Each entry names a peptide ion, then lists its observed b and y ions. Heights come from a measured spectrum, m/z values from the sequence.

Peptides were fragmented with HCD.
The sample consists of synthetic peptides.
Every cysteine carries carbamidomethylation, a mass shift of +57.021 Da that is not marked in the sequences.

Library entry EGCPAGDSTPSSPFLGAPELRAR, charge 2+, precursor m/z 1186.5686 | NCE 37
(175.12) 22 "y1"
(246.16) 9 "y2"
(347.10) 16 "b3"
(444.15) 3 "b4"
(515.19) 3 "b5"
(515.34) 13 "y4"
(572.21) 3 "b6"
(613.85) 11 "y11²⁺"
(657.37) 5 "y12²⁺"
(741.44) 14 "y6"
(749.41) 28 "y14²⁺"
(799.94) 6 "y15²⁺"
(812.47) 6 "y7"
(843.45) 100 "y16²⁺"
(869.50) 14 "y8"
(929.48) 5 "y18²⁺"
(982.58) 5 "y9"
(1013.52) 14 "y20²⁺"
(1122.05) 14 "y22²⁺"
(1226.70) 11 "y11"
(1497.82) 8 "y14"

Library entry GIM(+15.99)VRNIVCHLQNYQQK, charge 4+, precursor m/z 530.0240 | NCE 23
(171.11) 8 "b2"
(318.15) 3 "b3"
(400.73) 2 "b7²⁺"
(530.28) 59 "b9²⁺"
(567.63) 3 "y13³⁺"
(600.65) 18 "y14³⁺"
(609.79) 5 "y9²⁺"
(649.66) 100 "y15³⁺"
(659.32) 9 "y10²⁺"
(687.36) 2 "b6"
(772.89) 3 "y12²⁺"
(800.44) 1 "b7"
(808.39) 1 "y6"

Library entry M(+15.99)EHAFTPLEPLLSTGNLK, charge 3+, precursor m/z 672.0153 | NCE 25
(414.14) 1 "b3"
(415.68) 12 "b7²⁺"
(431.26) 5 "y4"
(471.78) 100 "y9²⁺"
(472.22) 8 "b8²⁺"
(485.18) 2 "b4"
(532.31) 8 "y5"
(536.31) 2 "y10²⁺"
(536.74) 15 "b9²⁺"
(585.27) 16 "b10²⁺"
(619.34) 37 "y6"
(632.25) 5 "b5"
(641.37) 2 "y12²⁺"
(641.81) 5 "b11²⁺"
(698.35) 2 "b12²⁺"
(732.43) 30 "y7"
(733.30) 25 "b6"
(845.51) 7 "y8"
(942.56) 48 "y9"
(943.43) 17 "b8"
(1071.60) 4 "y10"
(1072.48) 38 "b9"
(1282.61) 1 "b11"

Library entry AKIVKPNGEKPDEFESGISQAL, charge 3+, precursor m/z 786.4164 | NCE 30
(132.10) 40 "y1"
(200.14) 31 "b2"
(203.14) 52 "y2"
(313.22) 19 "b3"
(331.20) 9 "y3"
(412.29) 22 "b4"
(418.23) 11 "y4"
(540.39) 20 "b5"
(841.94) 26 "b15²⁺"
(885.46) 14 "b16²⁺"
(913.97) 100 "b17²⁺"
(970.51) 72 "b18²⁺"
(1014.03) 35 "b19²⁺"
(1023.01) 10 "y19²⁺"
(1078.06) 33 "b20²⁺"
(1079.55) 11 "y20²⁺"
(1113.57) 14 "b21²⁺"